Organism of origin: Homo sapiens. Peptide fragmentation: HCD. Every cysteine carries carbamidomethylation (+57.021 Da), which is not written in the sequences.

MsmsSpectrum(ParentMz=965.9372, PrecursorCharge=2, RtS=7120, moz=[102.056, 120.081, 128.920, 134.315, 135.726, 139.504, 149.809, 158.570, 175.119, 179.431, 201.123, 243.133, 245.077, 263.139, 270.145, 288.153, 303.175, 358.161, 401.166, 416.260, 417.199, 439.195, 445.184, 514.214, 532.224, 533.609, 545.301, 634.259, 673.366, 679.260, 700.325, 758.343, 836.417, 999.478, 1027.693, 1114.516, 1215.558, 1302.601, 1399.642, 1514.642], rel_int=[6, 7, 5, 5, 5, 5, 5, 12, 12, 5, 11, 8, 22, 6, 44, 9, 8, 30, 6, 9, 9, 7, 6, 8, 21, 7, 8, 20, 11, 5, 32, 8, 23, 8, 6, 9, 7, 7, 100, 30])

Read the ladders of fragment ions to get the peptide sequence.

With a charge of 2+, the precursor at m/z 965.9372 amounts to 1929.860 Da as a neutral molecule.

Stepping through the y ions from the C-terminus, beginning from water plus a proton (19.018):
y1 175.119: +156.101 = R
y2 303.175: +128.056 = Q
y3 416.260: +113.085 = L/I
y4 545.301: +129.041 = E
y5 673.366: +128.065 = Q
y6 836.417: +163.051 = Y
y7 999.478: +163.061 = Y
y8 1114.516: +115.038 = D
y9 1215.558: +101.042 = T
y10 1302.601: +87.043 = S
y11 1399.642: +97.041 = P
Remaining mass between the last y ion and MH+: 531.23 = a gap that this step does not resolve

Reading the b ions from the N-terminus, with a proton (1.007) as the start:
b ion 288.153: +287.146 = perhaps M + R, or T + W (order unknown)
b ion 417.199: +129.046 = E
b ion 532.224: +115.025 = D

These steps get as far as [287.146]EDPSTDYYQELQR, leaving the gaps open. L = Leu or Ile.

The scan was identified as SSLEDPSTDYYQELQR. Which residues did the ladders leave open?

- SSL: calculated 287.148, observed 287.146
The peptide's calculated mass is 1929.859 Da.

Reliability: 0.99
Peaks accounted for: 102.056 imm E, 175.119 y1, 201.123 int SL, 243.133 int LE, 245.077 int ED, 270.145 b3-18, 288.153 b3, 303.175 y2, 358.161 int LED, 401.166 int DPST, 416.260 y3, 417.199 b4, 514.214 b5-18, 532.224 b5, 545.301 y4, 673.366 y5, 700.325 y11(2+), 836.417 y6, 999.478 y7, 1114.516 y8, 1215.558 y9, 1302.601 y10, 1399.642 y11